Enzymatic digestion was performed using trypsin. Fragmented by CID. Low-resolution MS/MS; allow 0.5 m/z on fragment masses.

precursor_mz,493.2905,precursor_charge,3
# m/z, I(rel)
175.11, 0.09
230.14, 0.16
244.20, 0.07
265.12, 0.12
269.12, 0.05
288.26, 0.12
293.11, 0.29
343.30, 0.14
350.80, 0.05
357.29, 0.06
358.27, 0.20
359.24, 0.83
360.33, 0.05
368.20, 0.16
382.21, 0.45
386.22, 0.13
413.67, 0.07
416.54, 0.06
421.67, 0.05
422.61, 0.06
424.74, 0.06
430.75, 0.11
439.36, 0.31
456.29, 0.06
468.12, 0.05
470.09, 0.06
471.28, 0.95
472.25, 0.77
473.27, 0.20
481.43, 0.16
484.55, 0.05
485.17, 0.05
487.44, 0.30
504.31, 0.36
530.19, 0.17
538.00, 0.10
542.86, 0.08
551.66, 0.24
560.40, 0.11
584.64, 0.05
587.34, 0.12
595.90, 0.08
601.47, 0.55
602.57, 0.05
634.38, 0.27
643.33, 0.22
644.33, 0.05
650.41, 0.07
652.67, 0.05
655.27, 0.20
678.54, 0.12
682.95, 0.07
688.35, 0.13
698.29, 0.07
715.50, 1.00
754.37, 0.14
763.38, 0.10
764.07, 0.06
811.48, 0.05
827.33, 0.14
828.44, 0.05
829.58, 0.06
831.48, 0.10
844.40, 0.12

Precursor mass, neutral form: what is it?
Take the m/z, subtract 1.00728, multiply what remains by 3, and you get 1476.850 Da.

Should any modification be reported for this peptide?
Yes. The peptide carries the following: a TMT 6/10/11-plex tag on K2.

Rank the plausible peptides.
LK(+229.16)YENELALR
Match probability: 99%
Could also be: none

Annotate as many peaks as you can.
{"y(6)": 715.50, "b(2)": 471.28, "y(3)": 359.24, "y(5)": 601.47, "b(4)++": 382.21, "b(5)++": 439.36, "prec-H2O+++": 487.44, "b(3)": 634.38, "b(9)-H2O++": 643.33, "y(6)++": 358.27, "y(2)": 288.26, "y(7)": 844.40, "b(7)++": 560.40, "b(4)": 763.38, "y(1)": 175.11, "b(8)++": 595.90, "y(9)++": 682.95, "y(5) M+1": 602.57, "y(3) M+1": 360.33}

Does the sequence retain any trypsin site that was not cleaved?
Uncut after K2; total 1.

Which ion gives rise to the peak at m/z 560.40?
The ion b(7)++ accounts for m/z 560.40: the first 7 residues (LKYENEL), charge 2+.

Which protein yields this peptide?
Keratin, type I cytoskeletal 15 (KRT15, P19012, Homo sapiens), residues 193 to 202 (other genes whose proteins hold it: 1).